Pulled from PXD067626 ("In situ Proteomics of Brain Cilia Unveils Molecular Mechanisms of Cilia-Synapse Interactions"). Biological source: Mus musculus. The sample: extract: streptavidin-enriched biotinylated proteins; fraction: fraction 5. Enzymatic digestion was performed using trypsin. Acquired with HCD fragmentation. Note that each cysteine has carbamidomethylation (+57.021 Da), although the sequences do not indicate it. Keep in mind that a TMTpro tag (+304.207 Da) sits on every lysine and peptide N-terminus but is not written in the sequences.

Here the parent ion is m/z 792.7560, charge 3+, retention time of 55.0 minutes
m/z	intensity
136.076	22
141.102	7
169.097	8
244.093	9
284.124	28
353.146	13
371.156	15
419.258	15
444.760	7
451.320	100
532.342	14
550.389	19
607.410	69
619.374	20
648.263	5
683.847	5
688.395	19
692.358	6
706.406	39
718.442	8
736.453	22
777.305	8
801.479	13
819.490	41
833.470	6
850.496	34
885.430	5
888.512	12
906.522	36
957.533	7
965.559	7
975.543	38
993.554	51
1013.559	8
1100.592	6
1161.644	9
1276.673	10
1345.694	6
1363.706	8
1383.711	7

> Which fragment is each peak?
451.320: y1 | 550.389: y2 | 607.410: y3 | 736.453: y4 | 850.496: y5 | 1013.559: y6 | 1100.592: y7 | 1383.711: y10 | 692.358: y10(2+) | 419.258: b1 | 532.342: b2 | 619.374: b3 | 706.406: b4 | 819.490: b5 | 906.522: b6 | 993.554: b7 | 1161.644: b9 | 1276.673: b10 | 1363.706: b11 | 718.442: y4-18 | 833.470: y5-17 | 683.847: y10-17(2+) | 688.395: b4-18 | 801.479: b5-18 | 888.512: b6-18 | 975.543: b7-18 | 1345.694: b11-18 | 965.559: a7 | 141.102: internal-PA-28 | 169.097: internal-PA | 244.093: internal-NE | 284.124: internal-PAD | 371.156: internal-SPAD | 648.263: internal-PADSYN | 136.076: imm(Y)

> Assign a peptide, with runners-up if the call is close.
NLSSISSPADSYNEGVK (0.99)

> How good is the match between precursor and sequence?
Calculated m/z: 792.7561; error: -0.2 ppm.

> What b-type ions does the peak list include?
b1, b2, b3, b4, b5, b6, b7, b9, b10 and b11.

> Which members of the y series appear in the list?
y1, y2, y3, y4, y5, y6, y7 and y10.

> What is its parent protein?
Focal adhesion kinase 1 (Ptk2, P34152), residues 887 to 903.